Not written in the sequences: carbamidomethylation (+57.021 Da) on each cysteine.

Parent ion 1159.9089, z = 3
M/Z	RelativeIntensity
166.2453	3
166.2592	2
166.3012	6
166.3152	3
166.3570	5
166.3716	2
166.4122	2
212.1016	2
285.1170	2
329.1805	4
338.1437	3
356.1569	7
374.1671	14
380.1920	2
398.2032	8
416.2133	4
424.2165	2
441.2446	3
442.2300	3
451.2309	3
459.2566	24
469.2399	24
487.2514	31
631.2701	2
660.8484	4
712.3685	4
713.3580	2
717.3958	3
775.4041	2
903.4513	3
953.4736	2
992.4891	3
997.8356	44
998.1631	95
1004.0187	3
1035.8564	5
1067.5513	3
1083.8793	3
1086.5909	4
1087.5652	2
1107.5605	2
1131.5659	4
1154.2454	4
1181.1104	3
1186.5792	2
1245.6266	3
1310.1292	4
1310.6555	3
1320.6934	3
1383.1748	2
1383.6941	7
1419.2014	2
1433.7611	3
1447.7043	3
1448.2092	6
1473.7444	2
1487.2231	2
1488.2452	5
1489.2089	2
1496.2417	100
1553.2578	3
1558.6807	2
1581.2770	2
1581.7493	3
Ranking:
1. ASASGIPGAFEEVQQTVQEDLPHPTAETVEIAR, probability 0.90
PTMs: none
Monoisotopic mass: 3476.7060 Da
Cleavages seen: 15 of 32
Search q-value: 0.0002
Source protein: Meiotically up-regulated protein C8C9.04 (SPAC8C9.04, O14273)
Measured neutral mass: 3476.705 Da
Residues whose order the peaks leave open: A1-S4, Q15-V17, Q18-D20, P22-H23, P24-R33
Explained peaks: y10 = 1086.5909 | y12 = 1320.6934 | y12++ = 660.8484 | y13 = 1433.7611 | y13++ = 717.3958 | y16++ = 903.4513 | y19++ = 1067.5513 | y20++ = 1131.5659 | y21++ = 1181.1104 | y22++ = 1245.6266 | y23++ = 1310.1292 | y24++ = 1383.6941 | y25++ = 1419.2014 | y26++ = 1447.7043 | y27++ = 1496.2417 | y29++ = 1581.2770 | b5 = 374.1671 | b6 = 487.2514 | b9 = 712.3685 | b3-H2O = 212.1016 | b5-H2O = 356.1569 | b6-H2O = 469.2399 | b29-NH3++ = 1487.2231 | a6 = 459.2566 | precursor-NH3+++ = 1154.2454 | internal-QTV = 329.1805 | internal-PGAFEE = 631.2701 | y26++ isotope = 1448.2092

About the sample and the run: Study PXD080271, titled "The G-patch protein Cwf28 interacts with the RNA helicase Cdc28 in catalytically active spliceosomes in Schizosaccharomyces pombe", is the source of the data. Derived from Schizosaccharomyces pombe. Sample conditions: strain: h- cwf28-TAP::KanMX4; genotype: Cwf28 C-terminally TAP-tagged; material: tandem affinity purification eluate from cells; treatment: bait: Cwf28-TAP; medium: YE + 5S, 32 °C; extract: tandem affinity purification, tryptic digest. Digestion protease: trypsin. Measured on LTQ Orbitrap Elite (HCD).